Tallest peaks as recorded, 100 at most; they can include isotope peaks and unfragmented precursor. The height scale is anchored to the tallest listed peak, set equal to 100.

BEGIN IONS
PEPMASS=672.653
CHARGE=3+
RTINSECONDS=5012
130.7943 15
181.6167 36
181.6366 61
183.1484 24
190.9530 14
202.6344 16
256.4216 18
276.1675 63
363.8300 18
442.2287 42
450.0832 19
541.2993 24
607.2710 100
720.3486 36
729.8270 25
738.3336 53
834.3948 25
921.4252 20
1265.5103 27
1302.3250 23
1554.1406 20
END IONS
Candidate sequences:
* VDLNVPLDDNSNITDDTR (fairly confident, 90%)
Mods: none
Molecular formula: C82H134N24O35
Calculated mass: 2014.9443 Da
Intensity explained: 61%
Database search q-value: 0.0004
Identified fragments: 607.2710 [y5] | 276.1675 [y2] | 738.3336 [y13 2+] | 442.2287 [b4] | 720.3486 [y6] | 1265.5103 [y11] | 729.8270 [y13-NH3 2+] | 834.3948 [y7] | 541.2993 [b5] | 921.4252 [y8]

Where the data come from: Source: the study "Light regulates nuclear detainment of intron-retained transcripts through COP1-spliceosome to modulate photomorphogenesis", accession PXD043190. The sample is from Arabidopsis thaliana. Recorded for this sample: genotype: DCS2 overexpression (YFP tag); treatment: immunoprecipitation bait DCS2 (YFP tag). Enzymatic digestion was performed using trypsin. Fragment spectra were generated by HCD and measured on Orbitrap Fusion.